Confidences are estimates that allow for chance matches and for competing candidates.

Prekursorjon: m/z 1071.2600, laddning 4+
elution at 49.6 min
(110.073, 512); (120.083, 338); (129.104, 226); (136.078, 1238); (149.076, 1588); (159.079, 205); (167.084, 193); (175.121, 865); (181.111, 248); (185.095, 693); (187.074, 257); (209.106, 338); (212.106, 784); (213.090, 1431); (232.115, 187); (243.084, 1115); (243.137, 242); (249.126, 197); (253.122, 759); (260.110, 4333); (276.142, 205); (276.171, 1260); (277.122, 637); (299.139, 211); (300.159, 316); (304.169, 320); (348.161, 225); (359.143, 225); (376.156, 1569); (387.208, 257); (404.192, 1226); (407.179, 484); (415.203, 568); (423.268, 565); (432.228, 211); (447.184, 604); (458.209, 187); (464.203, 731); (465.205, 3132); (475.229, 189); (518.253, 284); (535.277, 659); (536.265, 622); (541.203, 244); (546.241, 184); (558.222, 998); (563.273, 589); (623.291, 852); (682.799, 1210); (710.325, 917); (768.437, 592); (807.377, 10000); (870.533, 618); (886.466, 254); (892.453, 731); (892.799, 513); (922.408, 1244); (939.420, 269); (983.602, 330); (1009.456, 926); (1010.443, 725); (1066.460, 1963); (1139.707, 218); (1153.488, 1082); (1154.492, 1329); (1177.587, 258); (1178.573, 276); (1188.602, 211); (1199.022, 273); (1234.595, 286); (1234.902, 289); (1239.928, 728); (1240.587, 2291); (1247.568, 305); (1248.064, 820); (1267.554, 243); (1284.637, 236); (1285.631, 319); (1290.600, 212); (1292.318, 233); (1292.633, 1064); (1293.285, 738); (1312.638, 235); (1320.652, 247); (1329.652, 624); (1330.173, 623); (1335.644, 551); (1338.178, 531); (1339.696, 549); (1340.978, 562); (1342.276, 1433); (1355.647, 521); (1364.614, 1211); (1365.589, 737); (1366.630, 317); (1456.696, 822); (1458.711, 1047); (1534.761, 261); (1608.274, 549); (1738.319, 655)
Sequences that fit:
* (+42.01)-SEEQRQKYLPQLAKGELLGC(+57.02)FGLTEPNSGSDPSSMETR [90%]
Modifications: acetylation on the N-terminus and carbamidomethylation on C20
Elemental formula: C181H289N51O65S2
Theoretical neutral mass: 4281.0318 Da
Protein match: Glutaryl-CoA dehydrogenase, mitochondrial (GCDH, Q92947)
Order not shown by the fragments: S1-E25, P26-N27, G29-S30, S34-E36
Peak assignments: y1 = 175.121 | y2 = 276.171 | y5 = 623.291 | y6 = 710.325 | y7 = 807.377 | y7²⁺ = 404.192 | y8 = 922.408 | y10 = 1066.460 | y11 = 1153.488 | y13²⁺ = 682.799 | y3-H2O = 387.208 | y4-H2O = 518.253 | b10-NH3 = 1284.637 | internal PNS = 299.139 | internal GEL = 300.159 | internal PNSGSD = 558.222 | imm F = 120.083 | imm Y = 136.078 | y11+i = 1154.492 | b10-NH3+i = 1285.631

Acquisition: Biological source: Homo sapiens. The fragments were produced by HCD.